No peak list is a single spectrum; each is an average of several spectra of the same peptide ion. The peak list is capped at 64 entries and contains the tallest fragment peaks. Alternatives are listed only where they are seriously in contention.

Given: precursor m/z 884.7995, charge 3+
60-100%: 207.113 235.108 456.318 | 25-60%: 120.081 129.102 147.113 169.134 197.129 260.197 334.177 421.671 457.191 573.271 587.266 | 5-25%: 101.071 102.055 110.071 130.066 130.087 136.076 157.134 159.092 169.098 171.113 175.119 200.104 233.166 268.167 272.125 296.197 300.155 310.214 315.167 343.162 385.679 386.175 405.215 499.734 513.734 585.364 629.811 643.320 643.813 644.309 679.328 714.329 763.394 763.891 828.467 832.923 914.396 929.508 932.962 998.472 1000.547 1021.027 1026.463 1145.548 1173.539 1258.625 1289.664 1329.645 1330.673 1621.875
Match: SFVAQGVDAIFIAPVVATGWEPVLK and a potassium ion in place of a proton (+37.956 Da), position not fixed by the fragments [0.99]
Protein's organism: Escherichia coli
Assignments: imm Q (101.071) | imm E (102.055) | imm F (120.081) | y1-H2O (129.102) | y1-NH3 (130.087) | y1 (147.113) | imm W (159.092) | internal AP (169.098) | internal PV-CO (169.134) | internal VA (171.113) | internal PV (197.129) | internal AQ (200.104) | a2 (207.113) | b2 (235.108) | y2 (260.197) | internal APV (268.167) | internal PVV (296.197) | internal PVL (310.214) | b3 (334.177) | b4 (405.215) | y4 (456.318) | b6-NH3 (573.271) | y5 (585.364) | y7 (828.467) | y8 (929.508) | a10 (998.472) | y9 (1000.547) | b10 (1026.463) | a11 (1145.548) | b11 (1173.539)

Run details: The sample material stems from Escherichia coli. Ions fragmented via HCD.